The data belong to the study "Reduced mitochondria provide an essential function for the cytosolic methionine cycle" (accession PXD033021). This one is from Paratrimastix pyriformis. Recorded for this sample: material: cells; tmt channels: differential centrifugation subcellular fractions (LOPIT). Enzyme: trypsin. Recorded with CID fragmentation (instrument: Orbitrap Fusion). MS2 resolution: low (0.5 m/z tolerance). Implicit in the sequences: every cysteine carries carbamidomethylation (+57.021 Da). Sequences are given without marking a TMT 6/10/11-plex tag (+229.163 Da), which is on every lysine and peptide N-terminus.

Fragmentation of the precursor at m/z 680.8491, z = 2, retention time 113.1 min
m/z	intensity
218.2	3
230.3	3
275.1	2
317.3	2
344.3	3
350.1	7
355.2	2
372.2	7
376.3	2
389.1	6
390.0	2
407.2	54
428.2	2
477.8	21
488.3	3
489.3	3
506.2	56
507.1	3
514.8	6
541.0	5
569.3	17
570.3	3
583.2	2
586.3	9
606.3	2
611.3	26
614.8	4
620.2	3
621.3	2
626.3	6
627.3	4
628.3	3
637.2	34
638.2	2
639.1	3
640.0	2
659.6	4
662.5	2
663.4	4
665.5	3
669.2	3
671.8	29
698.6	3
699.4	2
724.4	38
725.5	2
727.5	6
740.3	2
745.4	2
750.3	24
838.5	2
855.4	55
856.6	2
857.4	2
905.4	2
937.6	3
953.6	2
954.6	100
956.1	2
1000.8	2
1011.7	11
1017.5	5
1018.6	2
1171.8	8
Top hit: NGPILMVGCGN
Probability: 99%
Modifications: only the fixed ones
Elemental formula: C54[13C]4H98N15[15N]O17S2
Error: -0.4 ppm
Explained intensity: 76%
Backbone bonds with an ion: 7 of 10
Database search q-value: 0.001
Source protein: Methyltransferase type 11 domain-containing protein (PAPYR_6439, A0ABQ8UF84)
Neutral mass: 1359.684 Da
Ion assignments: 350.1 y3 | 407.2 y4 | 506.2 y5 | 637.2 y6 | 750.3 y7 | 1017.5 y10 | 344.3 b1 | 611.3 b4 | 724.4 b5 | 855.4 b6 | 954.6 b7 | 1011.7 b8 | 1171.8 b9 | 389.1 y4-H2O | 489.3 y5-NH3 | 620.2 y6-NH3 | 838.5 b6-NH3 | 937.6 b7-NH3 | 671.8 precursor-H2O(2+) | 390.0 y4-H2O iso1 | 507.1 y5 iso1 | 638.2 y6 iso1 | 725.5 b5 iso1 | 856.6 b6 iso1 | 1018.6 y10 iso1